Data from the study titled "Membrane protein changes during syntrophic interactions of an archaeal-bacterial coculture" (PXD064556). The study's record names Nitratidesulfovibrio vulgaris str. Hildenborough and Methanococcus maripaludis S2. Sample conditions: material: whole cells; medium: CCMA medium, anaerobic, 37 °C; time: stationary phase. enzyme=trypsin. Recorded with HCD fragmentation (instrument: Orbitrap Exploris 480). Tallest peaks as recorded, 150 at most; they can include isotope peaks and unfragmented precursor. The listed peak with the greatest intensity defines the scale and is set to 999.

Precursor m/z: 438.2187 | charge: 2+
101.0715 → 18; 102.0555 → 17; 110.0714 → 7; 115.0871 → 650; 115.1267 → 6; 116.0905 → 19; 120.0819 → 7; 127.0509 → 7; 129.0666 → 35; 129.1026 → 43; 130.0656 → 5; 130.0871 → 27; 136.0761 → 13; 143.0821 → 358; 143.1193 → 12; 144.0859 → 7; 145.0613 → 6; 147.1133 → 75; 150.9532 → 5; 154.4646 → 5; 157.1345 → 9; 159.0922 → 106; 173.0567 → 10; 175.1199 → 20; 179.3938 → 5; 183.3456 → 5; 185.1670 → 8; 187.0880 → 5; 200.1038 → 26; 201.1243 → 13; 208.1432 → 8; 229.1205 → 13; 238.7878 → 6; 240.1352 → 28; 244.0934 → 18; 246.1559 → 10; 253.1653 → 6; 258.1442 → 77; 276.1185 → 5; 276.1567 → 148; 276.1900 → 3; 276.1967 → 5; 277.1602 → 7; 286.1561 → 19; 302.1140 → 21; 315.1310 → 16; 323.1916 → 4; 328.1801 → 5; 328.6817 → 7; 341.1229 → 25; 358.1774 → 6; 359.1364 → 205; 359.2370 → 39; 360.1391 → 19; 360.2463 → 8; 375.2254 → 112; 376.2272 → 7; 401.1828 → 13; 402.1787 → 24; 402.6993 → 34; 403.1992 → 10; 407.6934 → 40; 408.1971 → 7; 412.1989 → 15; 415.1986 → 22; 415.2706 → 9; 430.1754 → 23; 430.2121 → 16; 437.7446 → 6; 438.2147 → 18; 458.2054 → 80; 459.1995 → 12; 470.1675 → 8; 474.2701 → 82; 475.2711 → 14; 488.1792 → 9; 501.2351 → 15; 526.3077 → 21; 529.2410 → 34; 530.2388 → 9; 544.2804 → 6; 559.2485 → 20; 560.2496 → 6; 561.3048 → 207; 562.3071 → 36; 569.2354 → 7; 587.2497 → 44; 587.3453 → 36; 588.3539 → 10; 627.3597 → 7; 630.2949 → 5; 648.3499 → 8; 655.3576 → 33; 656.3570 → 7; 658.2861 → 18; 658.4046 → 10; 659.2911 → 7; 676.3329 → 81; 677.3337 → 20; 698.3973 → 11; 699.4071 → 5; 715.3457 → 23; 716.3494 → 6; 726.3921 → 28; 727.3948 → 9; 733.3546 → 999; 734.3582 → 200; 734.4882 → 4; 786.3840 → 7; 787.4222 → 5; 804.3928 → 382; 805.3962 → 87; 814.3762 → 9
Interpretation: AAGDWVEK
Probability: 99%
Mods: none
Molecular formula: C39H58N10O13
Intensity explained: 83%
Cleavages seen: 7 of 7
Protein match: phosphoenolpyruvate--glycerone phosphotransferase (DVU_0979, Q72DF0)
Organism: Nitratidesulfovibrio vulgaris
Precursor neutral mass: 874.423 Da
Fragment assignments:
147.11  y1
276.16  y2
375.23  y3
561.30  y4
676.33  y5
733.35  y6
804.39  y7
402.70  y7++
143.08  b2
200.10  b3
315.13  b4
129.10  y1-H2O
130.09  y1-NH3
258.14  y2-H2O
544.28  y4-NH3
715.35  y6-H2O
358.18  y6-H2O++
786.38  y7-H2O
115.09  a2
438.21  precursor++
101.07  internal AG-CO
129.07  internal AG
145.06  internal GD-CO
173.06  internal GD
201.12  internal VE-CO
229.12  internal VE
244.09  internal AGD
286.16  internal WV
302.11  internal DW
359.14  internal GDW
401.18  internal DWV
415.20  internal WVE
430.18  internal AGDW
458.21  internal GDWV
102.06  Imm-E
159.09  Imm-W
116.09  a2 M+1
144.09  b2 M+1
277.16  y2 M+1
360.14  internal GDW M+1
376.23  y3 M+1
403.20  y7++ M+1
562.31  y4 M+1
677.33  y5 M+1
716.35  y6-H2O M+1
734.36  y6 M+1
805.40  y7 M+1